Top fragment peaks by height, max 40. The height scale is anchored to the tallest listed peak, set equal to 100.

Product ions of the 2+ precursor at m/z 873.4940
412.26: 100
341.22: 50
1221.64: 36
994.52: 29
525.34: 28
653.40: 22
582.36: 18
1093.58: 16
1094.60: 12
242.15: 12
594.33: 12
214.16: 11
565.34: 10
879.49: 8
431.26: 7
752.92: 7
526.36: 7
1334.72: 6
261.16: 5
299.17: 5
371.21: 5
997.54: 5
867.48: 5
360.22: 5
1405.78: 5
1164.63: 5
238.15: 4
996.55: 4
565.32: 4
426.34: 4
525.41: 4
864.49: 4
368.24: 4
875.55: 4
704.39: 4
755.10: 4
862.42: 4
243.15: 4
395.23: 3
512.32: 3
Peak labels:
261.16 → y3
360.22 → y4
431.26 → y5
594.33 → y6
879.49 → y9
994.52 → y10
1093.58 → y11
1164.63 → y12
1221.64 → y13
1334.72 → y14
1405.78 → y15
752.92 → y16(2+)
242.15 → b2
341.22 → b3
412.26 → b4
525.34 → b5
582.36 → b6
653.40 → b7
214.16 → a2
864.49 → precursor-H2O(2+)
Leading candidate: [Carbamidomethyl]-ALVALGAVDTALYAVGGK
ID confidence: 75%
Precursor neutral mass: 1744.973 Da

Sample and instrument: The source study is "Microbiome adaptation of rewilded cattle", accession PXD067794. Sample from Bos taurus. Experimental condition: material: feces; setting: rewilded free-ranging herd, forest and coastal foraging; extract: microbial cell protein, in-gel tryptic digest. Digested with trypsin. Spectrometer: timsTOF Pro.